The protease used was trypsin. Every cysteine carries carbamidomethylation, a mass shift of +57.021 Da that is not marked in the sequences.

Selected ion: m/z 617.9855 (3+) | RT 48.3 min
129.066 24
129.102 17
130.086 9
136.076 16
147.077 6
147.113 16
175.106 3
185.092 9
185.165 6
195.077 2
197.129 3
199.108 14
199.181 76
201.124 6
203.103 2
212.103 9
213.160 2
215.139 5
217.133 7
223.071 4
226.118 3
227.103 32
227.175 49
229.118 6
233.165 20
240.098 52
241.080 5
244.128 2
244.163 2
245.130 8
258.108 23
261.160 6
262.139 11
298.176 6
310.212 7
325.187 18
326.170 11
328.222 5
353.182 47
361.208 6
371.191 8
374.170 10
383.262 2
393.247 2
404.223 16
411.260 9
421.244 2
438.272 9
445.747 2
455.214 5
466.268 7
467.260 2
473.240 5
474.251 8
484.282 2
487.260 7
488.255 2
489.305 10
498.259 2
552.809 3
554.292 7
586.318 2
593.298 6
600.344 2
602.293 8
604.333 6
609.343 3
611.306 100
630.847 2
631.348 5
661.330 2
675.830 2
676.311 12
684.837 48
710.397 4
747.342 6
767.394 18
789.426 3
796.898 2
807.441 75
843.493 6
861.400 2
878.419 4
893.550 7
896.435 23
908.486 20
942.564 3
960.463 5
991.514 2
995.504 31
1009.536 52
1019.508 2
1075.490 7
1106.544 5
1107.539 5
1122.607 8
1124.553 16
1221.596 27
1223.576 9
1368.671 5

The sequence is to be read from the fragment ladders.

The neutral mass is 1850.935 Da for the 3+ precursor at m/z 617.9855.

Here is the y series, read from the C-terminus and starting from water plus a proton (19.018):
y1 147.113: +128.095 = K
y2 262.139: +115.026 = D
y3 361.208: +99.069 = V
y4 489.305: +128.097 = K
y5 604.333: +115.028 = D
y6 767.394: +163.061 = Y
y7 896.435: +129.041 = E
y8 995.504: +99.069 = V
y9 1124.553: +129.049 = E
y10 1221.596: +97.043 = P
y11 1368.671: +147.075 = F
What is left from the last y ion to MH+: 483.27 = an open gap

We read the b series from the N-terminus, starting from a proton (1.007):
b2 258.108: +257.101 = a gap consistent with A + W, or C(+57.02) + P, or E + Q
b3 371.191: +113.083 = L/I
b4 484.282: +113.091 = L/I
b5 631.348: +147.066 = F

From these steps alone: [257.101 Da]LLFPEVEYDKVDK. L = Leu or Ile.

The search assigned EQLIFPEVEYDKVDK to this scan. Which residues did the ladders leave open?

Gap 257.101 -> EQ (257.101)
Whole peptide: calculated 1850.930 Da, measured 1850.935.

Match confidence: high
Fragment matches: [(129.102, "y1-H2O"), (130.086, "y1-NH3"), (136.076, "Imm-Y"), (147.113, "y1"), (199.108, "PE-CO internal"), (199.181, "LI-CO internal"), (201.124, "EV-CO internal"), (217.133, "FP-CO internal"), (227.103, "PE internal"), (227.175, "LI internal"), (229.118, "EV internal"), (233.165, "IF-CO internal"), (240.098, "b2-H2O"), (241.080, "b2-NH3"), (244.128, "y2-H2O"), (245.130, "FP internal"), (258.108, "b2"), (261.160, "IF internal"), (262.139, "y2"), (326.170, "PEV internal"), (353.182, "b3-H2O"), (361.208, "y3"), (371.191, "b3"), (374.170, "FPE internal"), (455.214, "PEVE internal"), (466.268, "b4-H2O"), (473.240, "FPEV internal"), (484.282, "b4"), (489.305, "y4"), (498.259, "y8²⁺"), (586.318, "y5-H2O"), (602.293, "y10-H2O²⁺"), (604.333, "y5"), (611.306, "y10²⁺"), (631.348, "b5"), (675.830, "y11-H2O²⁺"), (676.311, "y11-NH3²⁺"), (684.837, "y11²⁺"), (710.397, "b6-H2O"), (767.394, "y6"), (878.419, "y7-H2O"), (896.435, "y7"), (995.504, "y8"), (1106.544, "y9-H2O"), (1107.539, "y9-NH3"), (1124.553, "y9"), (1221.596, "y10"), (1368.671, "y11")]